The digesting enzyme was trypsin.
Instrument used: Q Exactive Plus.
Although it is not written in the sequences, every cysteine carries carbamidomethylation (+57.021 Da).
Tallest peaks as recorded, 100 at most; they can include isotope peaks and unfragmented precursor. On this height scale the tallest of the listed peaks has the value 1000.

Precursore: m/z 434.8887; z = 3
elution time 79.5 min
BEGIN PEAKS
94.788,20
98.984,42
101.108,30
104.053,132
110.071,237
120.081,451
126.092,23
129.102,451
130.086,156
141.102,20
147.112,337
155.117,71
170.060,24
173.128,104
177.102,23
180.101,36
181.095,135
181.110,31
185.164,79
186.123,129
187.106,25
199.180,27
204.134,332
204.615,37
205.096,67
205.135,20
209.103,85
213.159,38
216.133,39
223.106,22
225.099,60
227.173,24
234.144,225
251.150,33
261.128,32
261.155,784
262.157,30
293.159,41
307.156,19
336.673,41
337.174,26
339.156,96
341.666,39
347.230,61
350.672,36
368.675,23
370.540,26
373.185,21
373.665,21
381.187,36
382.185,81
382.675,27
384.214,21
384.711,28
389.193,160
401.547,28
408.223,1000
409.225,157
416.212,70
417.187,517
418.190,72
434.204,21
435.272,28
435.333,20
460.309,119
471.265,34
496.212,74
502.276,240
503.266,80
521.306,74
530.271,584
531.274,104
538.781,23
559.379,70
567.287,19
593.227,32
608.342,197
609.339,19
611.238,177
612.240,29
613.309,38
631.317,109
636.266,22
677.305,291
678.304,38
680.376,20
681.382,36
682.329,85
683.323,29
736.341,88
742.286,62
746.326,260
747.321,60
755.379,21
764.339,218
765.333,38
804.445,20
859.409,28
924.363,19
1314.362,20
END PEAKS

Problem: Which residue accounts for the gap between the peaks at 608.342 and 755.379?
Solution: With a residue mass of 147.035, methionine (M) with oxidation matches the gap of 147.037.

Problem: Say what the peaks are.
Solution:
  101.108 imm(K)
  104.053 imm(M)
  110.071 imm(H)
  120.081 imm(F)
  129.102 y1-H2O
  130.086 y1-NH3
  147.112 y1
  177.102 FG-CO internal
  181.110 AH-CO internal
  186.123 y2-H2O
  187.106 y2-NH3
  204.134 y2
  204.615 y4++
  205.096 FG internal
  205.135 y2 isotope
  209.103 AH internal
  251.150 HL internal
  261.128 LM(ox) internal
  261.155 y3
  262.157 y3 isotope
  339.156 b6-H2O++
  382.675 b7-H2O++
  408.223 y4
  409.225 y4 isotope
  417.187 b4-H2O
  418.190 b4-H2O isotope
  471.265 y9-CH4SO++
  503.266 y9++
  521.306 y5
  530.271 b5-H2O
  531.274 b5-H2O isotope
  538.781 y10++
  608.342 y6
  631.317 b6-CH4SO
  677.305 b6-H2O
  678.304 b6-H2O isotope
  755.379 y7
  764.339 b7-H2O

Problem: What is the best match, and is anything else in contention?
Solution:
1. EPAHLM(ox)SLFGGK - almost certain, 99%

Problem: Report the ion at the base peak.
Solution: m/z 408.223 is labelled y4, which refers to the last 4 residues (FGGK), charge 1+.

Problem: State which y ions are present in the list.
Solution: y1, y2, y3, y4, y5, y6, y7, y9 and y10.

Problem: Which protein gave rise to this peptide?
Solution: Gelsolin (Gsn, P13020), residues 529 to 540; it is shared, with other genes numbering 1.

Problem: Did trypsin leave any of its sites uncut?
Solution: None present.